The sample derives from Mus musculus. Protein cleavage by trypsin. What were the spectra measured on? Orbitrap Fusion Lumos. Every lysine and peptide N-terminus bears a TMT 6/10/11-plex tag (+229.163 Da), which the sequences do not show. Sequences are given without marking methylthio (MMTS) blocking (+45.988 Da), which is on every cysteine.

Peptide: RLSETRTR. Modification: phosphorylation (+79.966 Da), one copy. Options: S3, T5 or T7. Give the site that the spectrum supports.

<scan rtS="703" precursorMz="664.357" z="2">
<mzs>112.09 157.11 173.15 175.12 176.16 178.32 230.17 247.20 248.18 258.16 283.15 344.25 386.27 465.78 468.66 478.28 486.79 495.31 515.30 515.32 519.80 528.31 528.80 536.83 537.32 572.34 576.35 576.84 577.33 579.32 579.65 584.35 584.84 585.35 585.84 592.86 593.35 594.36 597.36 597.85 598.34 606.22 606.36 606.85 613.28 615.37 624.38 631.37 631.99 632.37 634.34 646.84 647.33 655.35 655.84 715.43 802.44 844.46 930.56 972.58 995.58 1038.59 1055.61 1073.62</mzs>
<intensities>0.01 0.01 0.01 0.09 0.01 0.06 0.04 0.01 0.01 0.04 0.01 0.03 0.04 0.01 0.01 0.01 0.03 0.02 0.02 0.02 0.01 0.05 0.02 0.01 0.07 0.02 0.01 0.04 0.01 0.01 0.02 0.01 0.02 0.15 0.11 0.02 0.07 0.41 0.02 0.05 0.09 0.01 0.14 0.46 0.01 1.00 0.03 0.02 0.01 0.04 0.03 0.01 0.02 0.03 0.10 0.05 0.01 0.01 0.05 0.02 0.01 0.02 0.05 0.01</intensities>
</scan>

b6 2+ at 486.79 and b6 at 972.58 can be explained by T7 but not by T5. The ions b6 2+ at 486.79, b4 at 715.43 and b6 at 972.58 fit T7 and not S3. The answer is T7, corresponding to RLSETRT[Phospho]R.

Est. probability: 98%
Assignments: 175.12 is y1 | 613.28 is y4 | 386.27 is b1 | 715.43 is b4 | 972.58 is b6 | 486.79 is b6 2+ | 157.11 is y1-H2O | 258.16 is y2-H3PO4 | 515.30 is y4-H3PO4 | 844.46 is y7-H3PO4 | 478.28 is b6-NH3 2+ | 1055.61 is b7-H3PO4 | 528.31 is b7-H3PO4 2+ | 615.37 is precursor-H3PO4 2+ | 655.35 is precursor-H2O 2+ | 655.84 is precursor-NH3 2+ | 112.09 is immonium R-NH3 | 230.17 is intact tag